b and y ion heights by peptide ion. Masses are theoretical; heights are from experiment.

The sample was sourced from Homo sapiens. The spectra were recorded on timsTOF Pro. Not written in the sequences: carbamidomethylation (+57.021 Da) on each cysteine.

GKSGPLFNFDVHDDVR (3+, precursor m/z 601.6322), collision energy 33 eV
mz:274.187 int:100 = y2
mz:330.177 int:37 = b4
mz:370.688 int:57 = y6²⁺
mz:389.214 int:25 = y3
mz:428.201 int:43 = y7²⁺
mz:501.736 int:38 = y8²⁺
mz:504.241 int:22 = y4
mz:540.314 int:29 = b6
mz:632.291 int:24 = y10²⁺
mz:641.300 int:39 = y5
mz:737.360 int:50 = y12²⁺
mz:740.369 int:16 = y6
mz:765.870 int:35 = y13²⁺
mz:801.425 int:20 = b8
mz:809.386 int:33 = y14²⁺
mz:855.396 int:30 = y7
mz:1002.464 int:42 = y8
mz:1116.507 int:10 = y9
mz:1162.589 int:17 = b11
mz:1263.575 int:22 = y10

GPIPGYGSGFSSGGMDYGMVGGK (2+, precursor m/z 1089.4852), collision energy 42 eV
mz:261.156 int:69 = y3
mz:360.224 int:100 = y4
mz:585.303 int:62 = b6
mz:711.349 int:73 = y7
mz:933.446 int:75 = b10
mz:1014.438 int:37 = y10

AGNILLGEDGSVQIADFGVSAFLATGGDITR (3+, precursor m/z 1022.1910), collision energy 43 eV
mz:276.167 int:73 = y2
mz:356.193 int:5 = b4
mz:469.277 int:77 = b5
mz:504.278 int:49 = y4
mz:561.299 int:13 = y5
mz:561.301 int:35 = y11²⁺
mz:582.361 int:40 = b6
mz:618.321 int:55 = y6
mz:682.862 int:36 = y14²⁺
mz:719.368 int:34 = y7
mz:790.405 int:100 = y8
mz:903.489 int:35 = y9
mz:940.473 int:11 = b10
mz:970.000 int:66 = y19²⁺
mz:1027.505 int:6 = b11
mz:1050.558 int:34 = y10
mz:1121.595 int:23 = y11
mz:1208.627 int:51 = y12
mz:1254.632 int:7 = b13
mz:1307.695 int:38 = y13